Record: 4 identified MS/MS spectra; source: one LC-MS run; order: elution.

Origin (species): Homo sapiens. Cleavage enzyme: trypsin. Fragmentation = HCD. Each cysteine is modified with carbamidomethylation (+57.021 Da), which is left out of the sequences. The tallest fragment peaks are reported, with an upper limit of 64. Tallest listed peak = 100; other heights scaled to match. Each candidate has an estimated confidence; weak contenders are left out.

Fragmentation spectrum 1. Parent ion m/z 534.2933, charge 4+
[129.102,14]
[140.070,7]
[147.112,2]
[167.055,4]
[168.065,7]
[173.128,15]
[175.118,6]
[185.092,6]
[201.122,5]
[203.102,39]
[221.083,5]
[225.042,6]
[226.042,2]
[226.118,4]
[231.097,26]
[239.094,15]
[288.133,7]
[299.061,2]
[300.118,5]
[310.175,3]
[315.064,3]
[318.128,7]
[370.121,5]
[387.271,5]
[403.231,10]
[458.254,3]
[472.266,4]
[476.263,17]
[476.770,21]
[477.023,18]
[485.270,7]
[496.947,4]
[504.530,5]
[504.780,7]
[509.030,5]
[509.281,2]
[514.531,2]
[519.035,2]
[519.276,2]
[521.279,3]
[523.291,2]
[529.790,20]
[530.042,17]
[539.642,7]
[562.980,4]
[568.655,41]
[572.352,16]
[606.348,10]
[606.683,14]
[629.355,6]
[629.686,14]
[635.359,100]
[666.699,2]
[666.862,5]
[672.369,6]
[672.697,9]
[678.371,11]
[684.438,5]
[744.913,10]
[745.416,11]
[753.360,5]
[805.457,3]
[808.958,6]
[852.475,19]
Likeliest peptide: TESISKTNRQTSTKGQVLR, 0.99
Interpreted peaks: 173.128 -> int SI-CO, 175.118 -> y1, 201.122 -> int SI, 203.102 -> a2, 231.097 -> b2, 300.118 -> b3-H2O, 318.128 -> b3, 387.271 -> y3, 476.770 -> y17++++, 477.023 -> y17++++ 13C, 496.947 -> y13+++, 509.030 -> y18++++, 509.281 -> y18++++ 13C, 529.790 -> precursor-H2O++++, 530.042 -> precursor-NH3++++, 539.642 -> y14+++, 568.655 -> y15+++, 572.352 -> y5, 606.348 -> y16+++, 606.683 -> y16+++ 13C, 635.359 -> y17+++, 678.371 -> y18+++, 744.913 -> y13++, 745.416 -> y13++ 13C, 808.958 -> y14++, 852.475 -> y15++

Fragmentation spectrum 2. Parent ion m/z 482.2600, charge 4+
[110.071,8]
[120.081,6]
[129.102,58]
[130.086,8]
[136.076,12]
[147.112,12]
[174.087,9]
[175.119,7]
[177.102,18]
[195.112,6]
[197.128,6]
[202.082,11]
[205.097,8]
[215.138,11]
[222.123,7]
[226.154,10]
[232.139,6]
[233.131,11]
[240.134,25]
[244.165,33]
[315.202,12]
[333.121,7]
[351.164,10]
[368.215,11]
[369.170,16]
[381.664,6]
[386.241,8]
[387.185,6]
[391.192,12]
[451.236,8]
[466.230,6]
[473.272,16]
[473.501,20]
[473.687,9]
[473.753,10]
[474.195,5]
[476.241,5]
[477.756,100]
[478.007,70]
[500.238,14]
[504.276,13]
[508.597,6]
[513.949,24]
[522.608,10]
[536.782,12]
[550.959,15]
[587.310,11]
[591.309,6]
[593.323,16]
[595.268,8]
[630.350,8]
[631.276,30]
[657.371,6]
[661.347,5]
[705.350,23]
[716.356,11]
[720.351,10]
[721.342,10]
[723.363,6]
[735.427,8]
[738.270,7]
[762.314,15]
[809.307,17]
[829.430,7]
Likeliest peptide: EKEPEKLDKLENSAAPK, 0.99
Interpreted peaks: 129.102 -> y1-H2O, 130.086 -> y1-NH3, 147.112 -> y1, 174.087 -> int NS-CO, 202.082 -> int NS, 226.154 -> y2-H2O, 240.134 -> b2-H2O, 244.165 -> y2, 315.202 -> y3, 369.170 -> b3-H2O, 386.241 -> y4, 387.185 -> b3, 466.230 -> b4-H2O, 473.272 -> y5, 476.241 -> b8-H2O++, 477.756 -> precursor-H2O++++, 478.007 -> precursor-NH3++++, 513.949 -> y14+++, 536.782 -> y10++, 587.310 -> y6, 593.323 -> y11++, 595.268 -> b5-H2O, 657.371 -> y12++, 661.347 -> b11-H2O++, 716.356 -> y7, 723.363 -> b6-H2O, 829.430 -> y8

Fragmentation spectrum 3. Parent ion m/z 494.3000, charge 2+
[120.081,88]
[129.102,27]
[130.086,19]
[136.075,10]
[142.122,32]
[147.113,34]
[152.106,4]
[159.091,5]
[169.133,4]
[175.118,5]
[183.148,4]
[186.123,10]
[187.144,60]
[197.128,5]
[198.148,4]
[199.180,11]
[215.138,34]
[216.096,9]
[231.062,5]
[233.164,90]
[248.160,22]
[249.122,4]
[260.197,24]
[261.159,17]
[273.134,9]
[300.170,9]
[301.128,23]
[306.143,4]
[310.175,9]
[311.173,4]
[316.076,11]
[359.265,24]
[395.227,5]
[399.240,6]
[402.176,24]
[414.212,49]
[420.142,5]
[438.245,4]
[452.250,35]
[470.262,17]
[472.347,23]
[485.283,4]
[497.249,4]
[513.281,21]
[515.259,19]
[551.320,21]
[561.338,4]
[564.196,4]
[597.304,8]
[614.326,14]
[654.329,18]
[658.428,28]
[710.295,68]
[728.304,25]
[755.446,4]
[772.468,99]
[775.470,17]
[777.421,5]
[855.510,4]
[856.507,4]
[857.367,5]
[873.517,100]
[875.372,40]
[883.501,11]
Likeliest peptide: ITNWLVLK picked at isotope +1, 0.90
Interpreted peaks: 129.102 -> y1-H2O, 130.086 -> y1-NH3, 147.113 -> y1, 159.091 -> imm(W), 187.144 -> a2, 197.128 -> b2-H2O, 215.138 -> b2, 260.197 -> y2, 311.173 -> b3-H2O, 359.265 -> y3, 399.240 -> int WLV, 402.176 -> int TNW, 414.212 -> int NWL, 472.347 -> y4, 497.249 -> b4-H2O, 513.281 -> int NWLV, 515.259 -> b4, 658.428 -> y5, 755.446 -> y6-NH3, 772.468 -> y6, 855.510 -> y7-H2O, 856.507 -> y7-H2O 13C, 873.517 -> y7

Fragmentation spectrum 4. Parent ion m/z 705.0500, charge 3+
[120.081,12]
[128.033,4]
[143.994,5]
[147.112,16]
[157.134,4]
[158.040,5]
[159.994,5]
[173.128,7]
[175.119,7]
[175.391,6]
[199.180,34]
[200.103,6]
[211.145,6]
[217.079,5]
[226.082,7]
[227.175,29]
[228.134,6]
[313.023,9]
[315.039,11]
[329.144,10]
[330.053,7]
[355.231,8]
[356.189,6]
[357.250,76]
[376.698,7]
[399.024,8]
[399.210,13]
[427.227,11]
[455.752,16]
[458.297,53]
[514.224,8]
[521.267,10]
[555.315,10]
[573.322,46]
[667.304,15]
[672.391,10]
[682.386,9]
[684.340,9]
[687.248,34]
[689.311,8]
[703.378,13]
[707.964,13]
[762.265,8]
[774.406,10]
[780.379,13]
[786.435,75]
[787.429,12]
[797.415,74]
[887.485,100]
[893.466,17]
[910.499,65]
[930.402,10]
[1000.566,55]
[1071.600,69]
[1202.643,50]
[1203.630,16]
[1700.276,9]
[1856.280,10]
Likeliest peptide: ILQEAQNLMALTNVDTPLK picked at isotope +1, 0.90
Interpreted peaks: 147.112 -> y1, 199.180 -> a2, 200.103 -> int AQ, 211.145 -> int PL, 227.175 -> b2, 228.134 -> int NL, 329.144 -> int QEA, 355.231 -> b3, 356.189 -> int QNL, 357.250 -> y3, 427.227 -> int AQNL, 458.297 -> y4, 555.315 -> b5, 573.322 -> y5, 672.391 -> y6, 786.435 -> y7, 797.415 -> b7, 887.485 -> y8, 893.466 -> b8-NH3, 910.499 -> b8, 1000.566 -> y9, 1071.600 -> y10, 1202.643 -> y11